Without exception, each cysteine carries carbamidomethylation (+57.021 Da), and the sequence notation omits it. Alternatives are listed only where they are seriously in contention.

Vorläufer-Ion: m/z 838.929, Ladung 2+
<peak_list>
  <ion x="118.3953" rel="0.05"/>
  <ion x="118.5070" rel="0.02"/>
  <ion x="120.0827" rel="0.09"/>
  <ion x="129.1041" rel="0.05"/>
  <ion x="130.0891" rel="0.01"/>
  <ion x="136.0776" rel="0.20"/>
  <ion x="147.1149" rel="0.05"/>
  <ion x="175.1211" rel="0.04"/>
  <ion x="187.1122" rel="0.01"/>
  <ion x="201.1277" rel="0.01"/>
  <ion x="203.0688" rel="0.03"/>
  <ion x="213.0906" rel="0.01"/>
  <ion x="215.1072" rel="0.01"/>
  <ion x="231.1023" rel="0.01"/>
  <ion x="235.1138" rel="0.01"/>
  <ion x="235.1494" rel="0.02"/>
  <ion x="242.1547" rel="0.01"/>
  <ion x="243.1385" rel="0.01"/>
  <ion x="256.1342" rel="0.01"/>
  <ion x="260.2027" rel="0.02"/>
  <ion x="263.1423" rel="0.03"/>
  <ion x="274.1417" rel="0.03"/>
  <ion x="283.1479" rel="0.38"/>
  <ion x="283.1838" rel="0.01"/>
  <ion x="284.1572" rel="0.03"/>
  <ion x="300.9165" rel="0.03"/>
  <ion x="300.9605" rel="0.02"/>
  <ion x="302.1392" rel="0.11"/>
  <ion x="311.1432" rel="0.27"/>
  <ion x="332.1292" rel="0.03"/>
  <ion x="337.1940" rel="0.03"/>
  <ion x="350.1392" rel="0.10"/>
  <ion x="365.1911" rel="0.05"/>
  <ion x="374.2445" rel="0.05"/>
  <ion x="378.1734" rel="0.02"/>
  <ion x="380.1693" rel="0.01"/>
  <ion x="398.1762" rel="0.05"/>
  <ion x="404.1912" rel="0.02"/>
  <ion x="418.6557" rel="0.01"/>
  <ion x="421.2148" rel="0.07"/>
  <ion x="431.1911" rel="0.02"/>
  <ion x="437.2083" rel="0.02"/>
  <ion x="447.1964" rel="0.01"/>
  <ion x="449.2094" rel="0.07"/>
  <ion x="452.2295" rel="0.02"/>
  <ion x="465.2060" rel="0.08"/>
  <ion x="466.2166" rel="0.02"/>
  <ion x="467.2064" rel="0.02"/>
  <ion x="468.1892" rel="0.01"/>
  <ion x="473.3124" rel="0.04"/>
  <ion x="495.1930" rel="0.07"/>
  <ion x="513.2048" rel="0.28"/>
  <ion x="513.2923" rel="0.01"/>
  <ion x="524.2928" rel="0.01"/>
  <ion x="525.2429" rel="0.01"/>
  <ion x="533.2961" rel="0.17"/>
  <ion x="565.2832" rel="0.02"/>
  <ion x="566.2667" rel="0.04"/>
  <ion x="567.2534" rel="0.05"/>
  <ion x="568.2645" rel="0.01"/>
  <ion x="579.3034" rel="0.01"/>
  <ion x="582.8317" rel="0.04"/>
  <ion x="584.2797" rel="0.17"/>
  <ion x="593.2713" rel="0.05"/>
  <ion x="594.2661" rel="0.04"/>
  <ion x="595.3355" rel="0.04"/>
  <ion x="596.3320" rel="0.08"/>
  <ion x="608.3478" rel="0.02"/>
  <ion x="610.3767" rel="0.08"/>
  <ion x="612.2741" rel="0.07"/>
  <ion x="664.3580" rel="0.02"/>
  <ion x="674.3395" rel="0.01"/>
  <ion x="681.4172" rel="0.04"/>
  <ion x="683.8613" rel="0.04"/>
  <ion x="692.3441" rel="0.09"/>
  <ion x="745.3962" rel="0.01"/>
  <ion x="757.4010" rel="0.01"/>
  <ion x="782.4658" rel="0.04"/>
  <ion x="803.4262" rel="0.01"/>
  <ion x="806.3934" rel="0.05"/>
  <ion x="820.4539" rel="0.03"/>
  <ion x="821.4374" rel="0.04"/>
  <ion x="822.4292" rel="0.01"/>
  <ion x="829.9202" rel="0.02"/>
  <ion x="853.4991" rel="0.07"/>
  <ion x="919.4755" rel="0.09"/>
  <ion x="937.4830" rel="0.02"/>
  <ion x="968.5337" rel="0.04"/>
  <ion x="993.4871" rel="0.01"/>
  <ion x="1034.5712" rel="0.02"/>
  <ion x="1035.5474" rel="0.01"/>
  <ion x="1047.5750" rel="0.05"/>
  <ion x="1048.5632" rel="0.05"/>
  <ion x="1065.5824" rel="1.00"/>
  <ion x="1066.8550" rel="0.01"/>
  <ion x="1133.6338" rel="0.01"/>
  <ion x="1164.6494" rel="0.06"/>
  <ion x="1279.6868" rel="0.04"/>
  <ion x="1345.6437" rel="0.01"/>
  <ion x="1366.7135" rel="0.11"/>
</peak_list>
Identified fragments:
147.1149  y1
260.2027  y2
374.2445  y3
473.3124  y4
610.3767  y5
681.4172  y6
782.4658  y7
853.4991  y8
968.5337  y9
1065.5824  y10
533.2961  y10^2+
1164.6494  y11
582.8317  y11^2+
1279.6868  y12
1366.7135  y13
683.8613  y13^2+
757.4010  y14^2+
311.1432  b2
398.1762  b3
513.2048  b4
612.2741  b5
129.1041  y1-H2O
130.0891  y1-NH3
1047.5750  y10-H2O
1048.5632  y10-NH3
524.2928  y10-H2O^2+
380.1693  b3-H2O
495.1930  b4-H2O
594.2661  b5-H2O
283.1479  a2
584.2797  a5
829.9202  parent-H2O^2+
187.1122  internal-DV-CO
203.0688  internal-SD
213.0906  internal-PD
215.1072  internal-DV
302.1392  internal-SDV
332.1292  internal-FSD-H2O
350.1392  internal-FSD
449.2094  internal-FSDV
120.0827  imm(F)
136.0776  imm(Y)
Proposed sequence: YFSDVPDATAHVNLK (high)
Chemical formula: C76H113N19O24
Monoisotopic mass: 1675.8206 Da
Matched intensity: 73%
Cleavages seen: 14 of 14
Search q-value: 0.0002
Source protein: Ribosome hibernation promoting factor (raiA, A0AAW9K517)
Residues: 31-45
Organism: Carnobacterium maltaromaticum
Neutral mass: 1675.843 Da
Order not shown by the fragments: none

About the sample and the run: Sample conditions: material: bacterial cells; medium: meat simulation medium; time: exponential growth phase. Digest: trypsin. Acquisition: HCD on Q Exactive HF-X.